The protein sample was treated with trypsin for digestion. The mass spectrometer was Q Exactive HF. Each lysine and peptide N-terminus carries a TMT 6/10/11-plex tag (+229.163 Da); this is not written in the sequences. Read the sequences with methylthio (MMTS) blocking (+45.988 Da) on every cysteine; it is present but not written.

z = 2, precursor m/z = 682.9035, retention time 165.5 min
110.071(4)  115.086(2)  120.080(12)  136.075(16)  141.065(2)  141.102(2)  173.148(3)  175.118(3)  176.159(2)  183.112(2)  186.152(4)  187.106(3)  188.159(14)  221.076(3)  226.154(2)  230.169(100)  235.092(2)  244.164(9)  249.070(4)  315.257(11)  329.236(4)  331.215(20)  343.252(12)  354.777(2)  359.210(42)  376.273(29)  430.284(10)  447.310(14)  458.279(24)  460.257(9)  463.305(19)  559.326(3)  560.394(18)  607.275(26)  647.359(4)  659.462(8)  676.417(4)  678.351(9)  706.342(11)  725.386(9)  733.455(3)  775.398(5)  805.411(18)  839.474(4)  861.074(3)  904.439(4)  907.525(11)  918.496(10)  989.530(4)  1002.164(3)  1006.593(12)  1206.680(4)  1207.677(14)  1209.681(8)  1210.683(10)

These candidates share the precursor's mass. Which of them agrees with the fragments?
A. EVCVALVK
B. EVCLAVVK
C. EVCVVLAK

Candidate C, EVCVVLAK. Compare the matched b and y ions: 9 for A, 7 for B and 13 for C.

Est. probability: 0.99
Fragment assignments:
376.273 → y_1
447.310 → y_2
560.394 → y_3
659.462 → y_4
907.525 → y_6
1006.593 → y_7
359.210 → b_1
458.279 → b_2
607.275 → b_3
706.342 → b_4
805.411 → b_5
918.496 → b_6
989.530 → b_7
331.215 → a_1
430.284 → a_2
678.351 → a_4
221.076 → int(VC-CO)
249.070 → int(VC)
230.169 → tag ion
Further peaks fit a co-eluting peptide: ETVSEESNVLCLSK, 3+, precursor 681.35. Ions: b_2 460.257, y_2 463.305, b_3 559.326, y_4 725.386, b_5 775.398, b_6 904.439